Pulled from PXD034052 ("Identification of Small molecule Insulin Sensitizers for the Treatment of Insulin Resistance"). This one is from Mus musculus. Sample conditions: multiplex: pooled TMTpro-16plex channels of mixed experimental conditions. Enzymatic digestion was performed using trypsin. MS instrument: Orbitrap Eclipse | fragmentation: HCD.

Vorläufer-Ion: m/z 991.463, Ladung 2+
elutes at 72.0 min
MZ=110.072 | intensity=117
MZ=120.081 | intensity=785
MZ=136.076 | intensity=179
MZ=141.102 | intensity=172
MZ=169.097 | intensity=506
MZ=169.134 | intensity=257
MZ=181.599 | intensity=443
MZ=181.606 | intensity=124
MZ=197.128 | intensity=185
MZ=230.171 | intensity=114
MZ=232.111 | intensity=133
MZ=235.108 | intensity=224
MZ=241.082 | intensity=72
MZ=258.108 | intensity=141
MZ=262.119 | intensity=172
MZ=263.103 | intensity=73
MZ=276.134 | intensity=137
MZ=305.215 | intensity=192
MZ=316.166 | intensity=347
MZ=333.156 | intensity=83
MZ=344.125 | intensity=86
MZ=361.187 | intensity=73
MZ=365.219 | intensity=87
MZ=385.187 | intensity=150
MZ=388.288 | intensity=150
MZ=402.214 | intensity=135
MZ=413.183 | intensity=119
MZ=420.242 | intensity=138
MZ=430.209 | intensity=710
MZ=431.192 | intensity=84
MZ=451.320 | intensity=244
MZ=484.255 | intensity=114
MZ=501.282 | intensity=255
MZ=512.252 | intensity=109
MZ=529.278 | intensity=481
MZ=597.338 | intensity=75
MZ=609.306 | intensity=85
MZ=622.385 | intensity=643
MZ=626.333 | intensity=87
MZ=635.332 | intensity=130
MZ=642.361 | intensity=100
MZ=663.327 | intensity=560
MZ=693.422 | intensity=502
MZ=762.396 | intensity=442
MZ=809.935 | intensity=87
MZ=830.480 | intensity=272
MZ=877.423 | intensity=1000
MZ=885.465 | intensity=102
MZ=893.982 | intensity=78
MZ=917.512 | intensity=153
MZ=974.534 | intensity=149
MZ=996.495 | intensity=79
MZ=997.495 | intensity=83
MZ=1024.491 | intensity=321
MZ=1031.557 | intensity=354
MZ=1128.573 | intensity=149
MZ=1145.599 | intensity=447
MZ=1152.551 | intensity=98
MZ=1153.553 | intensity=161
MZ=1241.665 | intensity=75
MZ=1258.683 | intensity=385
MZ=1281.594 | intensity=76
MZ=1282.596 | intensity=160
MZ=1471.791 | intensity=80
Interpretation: (+304.21)-DNEVDFQEYC(+57.02)VFL (99%)
Mods: a TMTpro tag on the N-terminus and carbamidomethylation on C10
Chemical formula: C83[13C]7H129N17[15N]2O29S
Monoisotopic mass: 1980.9100 Da
Matched intensity: 28%
Bond coverage: 7 of 12
Taxon: Mus musculus
Precursor neutral mass: 1980.911 Da
Peptide ends: one end was not made by the enzyme
Identified fragments: 120.081 [immonium F]; 136.076 [immonium Y]; 305.215 [whole tag]; 420.242 [b1]; 635.332 [a3]; 663.327 [b3]; 762.396 [b4]; 877.423 [b5]; 996.495 [a6]; 997.495 [a6 M+1]; 1024.491 [b6]; 1152.551 [b7]; 1281.594 [b8]